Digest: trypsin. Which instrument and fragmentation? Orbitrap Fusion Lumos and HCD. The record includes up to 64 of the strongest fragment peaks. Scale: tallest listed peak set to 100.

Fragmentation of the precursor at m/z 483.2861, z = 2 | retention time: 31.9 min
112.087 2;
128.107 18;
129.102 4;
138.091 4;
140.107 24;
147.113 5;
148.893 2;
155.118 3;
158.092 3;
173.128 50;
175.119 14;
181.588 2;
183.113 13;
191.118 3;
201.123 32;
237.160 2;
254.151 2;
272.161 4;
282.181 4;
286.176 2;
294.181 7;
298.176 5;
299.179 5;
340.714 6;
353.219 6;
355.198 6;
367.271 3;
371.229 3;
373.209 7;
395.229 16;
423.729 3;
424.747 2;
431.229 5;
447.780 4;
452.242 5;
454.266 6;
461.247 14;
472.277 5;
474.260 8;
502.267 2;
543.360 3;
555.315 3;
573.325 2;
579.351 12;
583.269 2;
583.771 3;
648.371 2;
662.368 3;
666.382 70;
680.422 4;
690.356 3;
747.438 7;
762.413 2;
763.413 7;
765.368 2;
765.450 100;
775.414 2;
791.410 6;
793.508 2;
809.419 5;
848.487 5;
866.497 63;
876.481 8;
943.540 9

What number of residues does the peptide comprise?
It has 8 residues.

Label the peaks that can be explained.
147.113 y1 +K, 294.181 y2 +F, 395.229 y3 +T, 579.351 y4 +K[Propionyl], 666.382 y5 +S, 765.450 y6 +V, 866.497 y7 +T, 201.123 b2 +VT, 286.176 b5^2 +VSK[Propionyl], 129.102 y1-18, 648.371 y5-18, 747.438 y6-18, 848.487 y7-18, 424.747 y7-18^2, 183.113 b2-18, 282.181 b3-18, 173.128 a2, 254.151 internal SK[Propionyl]-18, 272.161 internal SK[Propionyl], 353.219 internal VSK[Propionyl]-18, 355.198 internal SK[Propionyl]T-18, 371.229 internal VSK[Propionyl], 373.209 internal SK[Propionyl]T, 472.277 internal TVSK[Propionyl]

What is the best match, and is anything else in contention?
VTVSK[Propionyl]TFK
Confidence: 0.90

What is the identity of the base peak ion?
Peak m/z 765.450 -> y6: the last 6 residues (VSKTFK), charge 1+.